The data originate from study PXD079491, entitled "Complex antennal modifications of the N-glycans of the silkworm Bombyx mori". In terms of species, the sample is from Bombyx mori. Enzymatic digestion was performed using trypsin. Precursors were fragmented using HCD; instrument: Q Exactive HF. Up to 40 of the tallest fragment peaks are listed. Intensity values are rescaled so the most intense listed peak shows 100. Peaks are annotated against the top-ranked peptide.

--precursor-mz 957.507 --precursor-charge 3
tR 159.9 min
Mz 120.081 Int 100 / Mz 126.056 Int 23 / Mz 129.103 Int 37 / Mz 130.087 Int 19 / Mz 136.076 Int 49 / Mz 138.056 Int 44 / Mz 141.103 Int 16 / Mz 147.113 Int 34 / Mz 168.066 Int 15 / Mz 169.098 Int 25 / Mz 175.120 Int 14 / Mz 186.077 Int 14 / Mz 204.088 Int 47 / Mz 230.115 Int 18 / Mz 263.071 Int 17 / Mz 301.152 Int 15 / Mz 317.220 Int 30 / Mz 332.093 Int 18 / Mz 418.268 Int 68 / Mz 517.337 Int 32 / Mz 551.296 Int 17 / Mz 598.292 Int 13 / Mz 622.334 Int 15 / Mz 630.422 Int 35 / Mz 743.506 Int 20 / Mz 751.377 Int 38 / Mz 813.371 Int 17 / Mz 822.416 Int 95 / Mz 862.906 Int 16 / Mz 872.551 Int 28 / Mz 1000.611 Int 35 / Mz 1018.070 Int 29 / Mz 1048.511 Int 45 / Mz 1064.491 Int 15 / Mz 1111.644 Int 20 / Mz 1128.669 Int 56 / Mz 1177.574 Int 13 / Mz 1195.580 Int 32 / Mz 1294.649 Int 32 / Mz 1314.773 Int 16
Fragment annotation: {"y1 +K": 147.113, "y3 +GI": 317.220, "y4 +T": 418.268, "y5 +V": 517.337, "y6 +L": 630.422, "y7 +I": 743.506, "y8 +E": 872.551, "y9 +Q": 1000.611, "y10 +Q": 1128.669, "y12 +SV": 1314.773, "b2 +(cam)-TA": 230.115, "b3 +A": 301.152, "b5 +IH": 551.296, "b6 +A": 622.334, "b7 +E": 751.377, "b8 +A": 822.416, "b10 +PE": 1048.511, "b11 +F": 1195.580, "b11(2+)": 598.292, "b12 +V": 1294.649, "b19(2+)": 1064.491, "b21(2+) +IL": 1177.574, "y1-H2O": 129.103, "y1-NH3": 130.087, "y10-NH3": 1111.644, "b15-H2O(2+)": 813.371, "b16-H2O(2+)": 862.906, "int(AP-CO)": 141.103, "int(AP)": 169.098, "int(DM(ox))": 263.071, "F immonium": 120.081}
Peptide: (cam)-TAAIHAEAPEFVDM(ox)SVQQEILVTGIK
P(correct): 45%
Runners-up: none of these 55%
Observed mass: 2869.499 Da